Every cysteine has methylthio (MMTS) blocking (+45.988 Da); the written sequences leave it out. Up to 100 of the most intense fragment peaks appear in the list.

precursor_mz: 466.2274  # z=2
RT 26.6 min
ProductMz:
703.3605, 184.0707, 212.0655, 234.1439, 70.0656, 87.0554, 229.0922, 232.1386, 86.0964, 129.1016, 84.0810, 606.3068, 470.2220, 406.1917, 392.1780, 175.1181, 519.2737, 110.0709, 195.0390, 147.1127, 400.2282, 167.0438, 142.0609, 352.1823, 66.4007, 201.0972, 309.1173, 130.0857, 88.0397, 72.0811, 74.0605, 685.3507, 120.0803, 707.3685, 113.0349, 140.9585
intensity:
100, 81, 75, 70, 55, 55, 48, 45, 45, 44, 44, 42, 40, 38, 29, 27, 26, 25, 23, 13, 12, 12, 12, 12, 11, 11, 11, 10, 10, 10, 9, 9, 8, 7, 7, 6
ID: NNPSIGDSK
Posterior probability: 99%
Alternatives: none close
Monoisotopic mass: 930.4407 Da; Precursor error: -0.5 ppm; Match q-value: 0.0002; Species: Saccharomyces cerevisiae; Neutral mass: 930.440 Da
Peak assignments: 703.3605: y7 | 212.0655: b2-NH3 | 234.1439: y2 | 70.0656: immonium P | 87.0554: a1 | 229.0922: b2 | 86.0964: immonium L/I | 129.1016: y1-H2O | 84.0810: immonium K-NH3 | 606.3068: y6 | 470.2220: int PSIGD | 406.1917: y4 | 519.2737: y5 | 147.1127: y1 | 352.1823: y7^2 | 201.0972: a2 | 309.1173: b3-NH3 | 130.0857: y1-NH3 | 88.0397: immonium D | 685.3507: y7-H2O

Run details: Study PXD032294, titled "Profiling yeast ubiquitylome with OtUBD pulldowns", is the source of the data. Sample organism: Saccharomyces cerevisiae. Proteins were digested with trypsin. What were the spectra measured on? Q Exactive.